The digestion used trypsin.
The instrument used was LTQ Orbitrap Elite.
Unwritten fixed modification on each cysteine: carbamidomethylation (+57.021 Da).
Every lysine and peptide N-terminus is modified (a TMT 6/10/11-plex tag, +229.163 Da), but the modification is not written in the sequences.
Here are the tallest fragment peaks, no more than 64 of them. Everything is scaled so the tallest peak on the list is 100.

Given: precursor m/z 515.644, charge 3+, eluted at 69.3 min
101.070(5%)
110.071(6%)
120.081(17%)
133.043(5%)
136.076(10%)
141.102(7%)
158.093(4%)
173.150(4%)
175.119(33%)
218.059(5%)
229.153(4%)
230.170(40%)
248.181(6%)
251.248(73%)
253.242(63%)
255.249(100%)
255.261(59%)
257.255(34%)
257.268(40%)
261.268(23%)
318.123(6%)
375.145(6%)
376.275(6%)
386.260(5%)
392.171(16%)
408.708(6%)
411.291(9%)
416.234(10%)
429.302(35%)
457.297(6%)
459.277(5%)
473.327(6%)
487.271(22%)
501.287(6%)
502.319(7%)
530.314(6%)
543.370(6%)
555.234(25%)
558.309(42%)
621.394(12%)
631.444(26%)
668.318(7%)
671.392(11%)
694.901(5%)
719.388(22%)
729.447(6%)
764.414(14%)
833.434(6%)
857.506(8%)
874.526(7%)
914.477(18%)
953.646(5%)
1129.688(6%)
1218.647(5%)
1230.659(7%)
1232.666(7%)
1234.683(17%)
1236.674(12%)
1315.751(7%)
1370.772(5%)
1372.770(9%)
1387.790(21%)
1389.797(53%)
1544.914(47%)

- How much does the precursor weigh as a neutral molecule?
  1543.910 Da, where the mass equals 3 times (m/z − 1.00728).

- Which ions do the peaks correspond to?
  175.119,y1
631.444,y3
874.526,y5
1129.688,y8
416.234,b2
487.271,b3
558.309,b4
671.392,b5
914.477,b7
158.093,y1-NH3
729.447,y4-NH3
857.506,y5-NH3
459.277,a3
530.314,a4
1544.914,precursor
101.070,imm Q
230.170,tag ion

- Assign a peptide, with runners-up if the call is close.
  GEAALQDVKR (99%)

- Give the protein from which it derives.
  Dehydrogenase/reductase 13 (A0A3Q2C8U6), residues 95 to 104; it is shared, with other genes numbering 1.

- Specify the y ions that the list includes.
  y1, y3, y5 and y8.

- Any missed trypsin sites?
  Yes, 1: after K9.

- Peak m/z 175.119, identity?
  The ion observed at m/z 175.119 is y1. It represents the last residue (R), charge 1+.